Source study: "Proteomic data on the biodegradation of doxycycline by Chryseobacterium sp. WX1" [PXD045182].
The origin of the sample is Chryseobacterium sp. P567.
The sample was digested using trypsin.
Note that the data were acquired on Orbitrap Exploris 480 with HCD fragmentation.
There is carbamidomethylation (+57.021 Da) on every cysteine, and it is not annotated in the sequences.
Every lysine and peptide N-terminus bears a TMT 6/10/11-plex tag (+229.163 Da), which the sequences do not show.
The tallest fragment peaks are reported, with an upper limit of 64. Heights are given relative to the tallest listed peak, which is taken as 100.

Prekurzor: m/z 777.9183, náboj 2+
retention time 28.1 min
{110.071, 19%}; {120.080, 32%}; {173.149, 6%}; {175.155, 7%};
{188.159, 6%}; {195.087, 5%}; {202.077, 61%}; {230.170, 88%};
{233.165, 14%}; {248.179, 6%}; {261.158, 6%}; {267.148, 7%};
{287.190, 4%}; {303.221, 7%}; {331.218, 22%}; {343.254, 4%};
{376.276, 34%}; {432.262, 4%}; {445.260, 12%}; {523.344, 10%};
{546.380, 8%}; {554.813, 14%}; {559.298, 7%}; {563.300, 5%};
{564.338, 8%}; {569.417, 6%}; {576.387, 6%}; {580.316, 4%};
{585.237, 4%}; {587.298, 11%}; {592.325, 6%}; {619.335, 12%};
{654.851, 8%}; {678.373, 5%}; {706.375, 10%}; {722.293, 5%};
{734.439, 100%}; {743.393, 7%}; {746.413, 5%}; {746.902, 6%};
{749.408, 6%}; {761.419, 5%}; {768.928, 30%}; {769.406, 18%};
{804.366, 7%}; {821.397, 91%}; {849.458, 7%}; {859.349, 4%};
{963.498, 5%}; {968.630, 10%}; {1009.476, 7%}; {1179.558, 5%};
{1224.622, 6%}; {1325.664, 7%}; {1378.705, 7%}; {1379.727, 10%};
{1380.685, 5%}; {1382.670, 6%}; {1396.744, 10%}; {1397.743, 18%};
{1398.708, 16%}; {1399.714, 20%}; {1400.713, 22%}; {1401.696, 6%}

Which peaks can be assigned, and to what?
m/z 376.276: y1
m/z 523.344: y2
m/z 734.439: y4
m/z 849.458: y5
m/z 963.498: y6
m/z 1224.622: y8
m/z 331.218: b1
m/z 445.260: b2
m/z 592.325: b3
m/z 706.375: b4
m/z 821.397: b5
m/z 1179.558: b8
m/z 804.366: b5-NH3
m/z 303.221: a1
m/z 564.338: a3
m/z 678.373: a4
m/z 769.406: precursor-NH3(2+)
m/z 120.080: Imm-F
m/z 230.170: cleaved tag

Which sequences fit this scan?
TNFNDPNFK (prob. 0.99)

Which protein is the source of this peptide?
TonB-dependent siderophore receptor (EU348_19685, A0A411DSC4, Chryseobacterium indologenes), residues 268 to 276.

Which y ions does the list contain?
y1, y2, y4, y5, y6 and y8.

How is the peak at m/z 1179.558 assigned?
mz=1179.558; ion=b8; description=the first 8 residues (TNFNDPNF), charge 1+